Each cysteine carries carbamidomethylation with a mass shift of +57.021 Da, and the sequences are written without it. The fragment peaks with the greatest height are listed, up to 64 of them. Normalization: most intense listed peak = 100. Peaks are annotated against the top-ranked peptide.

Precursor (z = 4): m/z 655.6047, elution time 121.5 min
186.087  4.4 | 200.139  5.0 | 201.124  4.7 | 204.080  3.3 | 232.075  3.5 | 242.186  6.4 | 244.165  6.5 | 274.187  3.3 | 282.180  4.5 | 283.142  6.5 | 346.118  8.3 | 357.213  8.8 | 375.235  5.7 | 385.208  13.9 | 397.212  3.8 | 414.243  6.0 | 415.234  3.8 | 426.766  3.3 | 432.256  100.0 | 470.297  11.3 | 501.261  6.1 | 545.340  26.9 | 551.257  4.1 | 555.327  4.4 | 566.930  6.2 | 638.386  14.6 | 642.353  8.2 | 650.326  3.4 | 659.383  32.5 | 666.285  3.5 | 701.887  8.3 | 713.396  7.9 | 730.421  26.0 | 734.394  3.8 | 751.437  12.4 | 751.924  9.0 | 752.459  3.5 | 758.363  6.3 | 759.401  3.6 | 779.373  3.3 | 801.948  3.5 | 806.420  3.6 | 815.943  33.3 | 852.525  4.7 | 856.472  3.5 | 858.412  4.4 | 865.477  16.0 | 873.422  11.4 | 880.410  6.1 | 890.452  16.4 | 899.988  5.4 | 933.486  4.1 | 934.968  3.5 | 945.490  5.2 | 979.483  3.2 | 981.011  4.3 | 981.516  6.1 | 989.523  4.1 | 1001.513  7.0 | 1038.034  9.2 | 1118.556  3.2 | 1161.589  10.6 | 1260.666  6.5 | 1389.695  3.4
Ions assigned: 432.256 -> y4 | 815.943 -> b15++ | 659.383 -> y6 | 545.340 -> y5 | 730.421 -> y7 | 890.452 -> y8 | 865.477 -> b16++ | 638.386 -> b6 | 873.422 -> y8-NH3 | 470.297 -> b4 | 1038.034 -> b19++ | 357.213 -> b3 | 701.887 -> b13++ | 346.118 -> CAN internal | 642.353 -> y6-NH3 | 713.396 -> y7-NH3 | 242.186 -> b2 | 981.516 -> b18++ isotope | 414.243 -> y4-H2O | 375.235 -> y3 | 945.490 -> b17++ | 852.525 -> b8 | 201.124 -> TV internal | 282.180 -> LPA internal | 186.087 -> AN internal | 981.011 -> b18++ | 989.523 -> y9 | 415.234 -> y4-NH3 | 934.968 -> y17++ | 856.472 -> b16-H2O++ | 232.075 -> CA internal | 204.080 -> CA-CO internal | 274.187 -> y2 | 426.766 -> b8++ | 1118.556 -> y10
Match: LKDLPAITLDGHQVEVCANIGTVR, high
Modified residues: only the fixed ones
Formula: C113H191N33O36S
Precursor error: +1.8 ppm
Share of listed intensity explained: 72%
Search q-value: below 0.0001
Protein match: Phosphoenolpyruvate-protein phosphotransferase (ptsI, P08839)
Position in protein: 256-279
Species: Escherichia coli
Precursor neutral mass: 2618.390 Da
Order not fixed by the main ion series: L1-K2, P5-A6, L9-Q13, V23-R24

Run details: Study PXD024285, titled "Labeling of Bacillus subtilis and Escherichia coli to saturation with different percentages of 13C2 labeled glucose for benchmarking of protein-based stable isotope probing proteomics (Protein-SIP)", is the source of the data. The study covers Escherichia coli and Bacillus subtilis subsp. subtilis 6051-HGW. Conditions of this sample: strain: K12; material: cells; medium: M9 minimal medium with glucose; treatment: glucose-2-13C labeling; dose: 0% 13C2 glucose (natural abundance). Proteolytic enzyme: trypsin. Tandem mass spectra were obtained on Q Exactive Plus by means of HCD fragmentation.